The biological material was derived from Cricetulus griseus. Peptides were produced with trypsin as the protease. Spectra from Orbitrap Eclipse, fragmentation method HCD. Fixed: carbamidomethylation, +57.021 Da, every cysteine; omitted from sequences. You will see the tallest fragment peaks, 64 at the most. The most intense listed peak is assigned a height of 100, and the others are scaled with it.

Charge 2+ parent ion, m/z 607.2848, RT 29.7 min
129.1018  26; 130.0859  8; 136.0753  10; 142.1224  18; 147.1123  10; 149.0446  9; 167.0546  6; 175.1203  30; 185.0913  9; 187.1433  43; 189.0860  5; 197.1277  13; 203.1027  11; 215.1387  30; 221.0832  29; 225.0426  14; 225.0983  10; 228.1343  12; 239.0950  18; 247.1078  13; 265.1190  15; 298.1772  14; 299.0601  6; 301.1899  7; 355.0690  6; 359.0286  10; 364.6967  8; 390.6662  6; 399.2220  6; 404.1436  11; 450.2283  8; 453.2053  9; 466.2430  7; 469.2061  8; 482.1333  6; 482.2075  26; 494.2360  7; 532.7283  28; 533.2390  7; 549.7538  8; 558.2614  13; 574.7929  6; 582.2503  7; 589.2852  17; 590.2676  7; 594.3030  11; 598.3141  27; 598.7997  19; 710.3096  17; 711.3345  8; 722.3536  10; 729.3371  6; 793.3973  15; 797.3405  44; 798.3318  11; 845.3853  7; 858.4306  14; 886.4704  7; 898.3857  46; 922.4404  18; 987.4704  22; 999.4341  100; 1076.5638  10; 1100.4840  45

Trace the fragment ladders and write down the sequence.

Charge 2+ and m/z 607.2848 put the neutral mass of the precursor at 1212.555 Da.

Reading the y ions from the C-terminus, with water plus a proton (19.018) as the start:
y1 175.1203: +156.1025 = R
y3 453.2053: +278.0850 = a gap that fits D + Y, or M + M(+15.99) (order open)
y4 582.2503: +129.0450 = E
y5 710.3096: +128.0593 = Q
y6 797.3405: +87.0309 = S
y7 898.3857: +101.0452 = T
y8 999.4341: +101.0484 = T
y9 1100.4840: +101.0499 = T
From the final y ion to the whole peptide (MH+): 113.08 = L/I

These singly charged ions give only part of the sequence: LTTTSQE{278.0850}R. L = Leu or Ile.

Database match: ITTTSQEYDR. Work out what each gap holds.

YD accounts for the 278.0850 gap (calc. 278.090).
Peptide mass: 1212.562 Da (calculated).

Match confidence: 99%
What each peak is: 136.0753 imm Y, 175.1203 y1, 185.0913 int TT-H2O, 187.1433 a2, 189.0860 int TS, 197.1277 b2-H2O, 203.1027 int TT, 215.1387 b2, 298.1772 b3-H2O, 399.2220 b4-H2O, 453.2053 y3, 582.2503 y4, 710.3096 y5, 797.3405 y6, 898.3857 y7, 999.4341 y8, 1100.4840 y9